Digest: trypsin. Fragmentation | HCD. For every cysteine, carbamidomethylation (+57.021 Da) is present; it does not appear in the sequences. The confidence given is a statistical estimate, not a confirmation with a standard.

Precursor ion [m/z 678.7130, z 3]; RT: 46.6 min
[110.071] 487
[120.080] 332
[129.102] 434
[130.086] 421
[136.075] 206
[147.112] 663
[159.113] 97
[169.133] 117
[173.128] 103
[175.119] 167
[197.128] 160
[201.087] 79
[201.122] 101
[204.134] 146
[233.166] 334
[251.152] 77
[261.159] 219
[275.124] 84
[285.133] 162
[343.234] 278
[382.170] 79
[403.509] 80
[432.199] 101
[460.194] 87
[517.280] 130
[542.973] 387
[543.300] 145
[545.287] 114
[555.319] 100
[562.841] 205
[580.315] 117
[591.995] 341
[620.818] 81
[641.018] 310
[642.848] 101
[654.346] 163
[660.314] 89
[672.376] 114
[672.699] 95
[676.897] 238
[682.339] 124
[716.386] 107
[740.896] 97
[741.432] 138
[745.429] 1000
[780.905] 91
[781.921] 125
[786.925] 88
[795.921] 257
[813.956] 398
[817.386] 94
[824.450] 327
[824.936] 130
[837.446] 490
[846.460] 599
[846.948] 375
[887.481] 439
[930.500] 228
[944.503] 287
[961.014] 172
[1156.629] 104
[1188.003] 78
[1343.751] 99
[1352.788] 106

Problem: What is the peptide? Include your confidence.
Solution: IFFHHLDNLRPSLTPVK (firm)

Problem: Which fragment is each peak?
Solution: imm. H = 110.071, imm. F = 120.080, y1-H2O = 129.102, y1-NH3 = 130.086, y1 = 147.112, internal-PV-CO = 169.133, internal-SL-CO = 173.128, internal-PV = 197.128, internal-SL = 201.122, a2 = 233.166, internal-HL = 251.152, b2 = 261.159, internal-HH = 275.124, internal-FH = 285.133, y3 = 343.234, internal-FFH = 432.199, y14+++ = 542.973, b4 = 545.287, y10++ = 562.841, y15+++ = 591.995, y16+++ = 641.018, a5 = 654.346, p-H2O+++ = 672.699, y12++ = 676.897, b5 = 682.339, y13++ = 745.429, b13-H2O++ = 786.925, b13++ = 795.921, y14++ = 813.956, b14-H2O++ = 837.446, b14++ = 846.460, y15++ = 887.481, b16++ = 944.503, y16++ = 961.014, y12 = 1352.788